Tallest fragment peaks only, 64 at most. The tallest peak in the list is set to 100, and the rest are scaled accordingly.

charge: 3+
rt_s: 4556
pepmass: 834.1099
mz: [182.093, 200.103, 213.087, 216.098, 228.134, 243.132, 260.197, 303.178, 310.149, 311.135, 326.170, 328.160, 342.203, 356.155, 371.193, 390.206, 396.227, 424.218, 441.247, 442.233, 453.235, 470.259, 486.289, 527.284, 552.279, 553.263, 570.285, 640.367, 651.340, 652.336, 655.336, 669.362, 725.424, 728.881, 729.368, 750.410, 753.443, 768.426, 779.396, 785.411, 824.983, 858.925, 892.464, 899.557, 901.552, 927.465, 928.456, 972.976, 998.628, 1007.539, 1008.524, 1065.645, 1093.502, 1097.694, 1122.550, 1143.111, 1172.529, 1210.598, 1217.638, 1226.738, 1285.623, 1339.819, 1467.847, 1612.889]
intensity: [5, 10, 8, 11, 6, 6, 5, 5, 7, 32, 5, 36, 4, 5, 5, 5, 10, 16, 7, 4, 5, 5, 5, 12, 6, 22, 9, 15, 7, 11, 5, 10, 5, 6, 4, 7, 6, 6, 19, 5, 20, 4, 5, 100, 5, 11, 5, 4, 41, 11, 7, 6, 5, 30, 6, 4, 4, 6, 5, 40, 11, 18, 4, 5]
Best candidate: SQSAINTWFTDLAGTKPLTHLAK (toss-up, 60%)
Measured neutral mass: 2499.308 Da
Interpreted peaks:
b2+	216.098
y18++	1007.539
b19-NH3++	1008.524
y10+	1065.645
y15+	1612.889
b4-H2O+	356.155
y21++	1143.111
Apparently also in the isolation window: QAQIEVVPSASALIIK/2 at m/z 833.99, with b2+ 200.103, y2+ 260.197, b3+ 328.160, b4+ 441.247, b5+ 570.285, b7+ 768.426, y9+ 899.557, y10+ 998.628, y11+ 1097.694, y12+ 1226.738, y13+ 1339.819

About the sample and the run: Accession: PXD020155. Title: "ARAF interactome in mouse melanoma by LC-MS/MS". Species: Mus musculus. Protein cleavage by trypsin. Setup: Q Exactive HF-X, HCD.